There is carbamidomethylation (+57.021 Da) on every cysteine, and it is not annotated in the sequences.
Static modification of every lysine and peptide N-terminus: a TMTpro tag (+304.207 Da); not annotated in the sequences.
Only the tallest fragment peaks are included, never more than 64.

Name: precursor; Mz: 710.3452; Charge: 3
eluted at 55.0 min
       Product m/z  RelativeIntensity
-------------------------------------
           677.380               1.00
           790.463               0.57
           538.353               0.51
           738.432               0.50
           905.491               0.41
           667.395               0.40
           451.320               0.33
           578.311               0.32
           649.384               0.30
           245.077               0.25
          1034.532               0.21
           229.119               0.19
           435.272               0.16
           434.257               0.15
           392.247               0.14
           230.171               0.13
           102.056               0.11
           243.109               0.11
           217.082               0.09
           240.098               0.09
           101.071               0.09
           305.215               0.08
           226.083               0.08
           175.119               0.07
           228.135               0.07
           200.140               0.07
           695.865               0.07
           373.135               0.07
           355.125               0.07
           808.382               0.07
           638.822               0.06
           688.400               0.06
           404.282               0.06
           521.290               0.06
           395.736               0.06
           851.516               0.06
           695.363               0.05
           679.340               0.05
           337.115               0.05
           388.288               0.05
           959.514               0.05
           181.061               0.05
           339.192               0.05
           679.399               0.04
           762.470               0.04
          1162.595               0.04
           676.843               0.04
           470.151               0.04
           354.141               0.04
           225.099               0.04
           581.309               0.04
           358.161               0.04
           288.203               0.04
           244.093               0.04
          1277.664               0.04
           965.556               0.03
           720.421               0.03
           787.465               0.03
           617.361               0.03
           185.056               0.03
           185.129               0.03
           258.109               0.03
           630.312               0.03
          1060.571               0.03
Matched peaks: 102.056 immonium E; 175.119 y1; 288.203 y2; 305.215 cleaved tag; 404.282 b1; 581.309 y11++; 617.361 y5; 679.340 b3; 688.400 y6; 787.465 y7; 808.382 b4; 959.514 y9; 1060.571 y10
Likeliest peptide: VCDECTTGDVATVELR
Reliability: 90%
Elemental formula: C80[13C]7H146N22[15N]2O33S2
Precursor mass error: +1.7 ppm
Matched intensity: 9%
Bond coverage: 11 of 15

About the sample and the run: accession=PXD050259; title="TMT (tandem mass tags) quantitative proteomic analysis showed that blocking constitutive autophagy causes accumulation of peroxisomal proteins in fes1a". The sample was taken from Arabidopsis thaliana. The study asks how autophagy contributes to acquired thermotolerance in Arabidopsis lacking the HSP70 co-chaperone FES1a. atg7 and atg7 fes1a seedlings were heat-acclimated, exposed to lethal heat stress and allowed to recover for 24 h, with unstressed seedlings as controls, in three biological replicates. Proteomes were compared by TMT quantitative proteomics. Sample details: material: seedlings; medium: MS solid medium. The protease here was trypsin. Instrument: Q Exactive HF, HCD.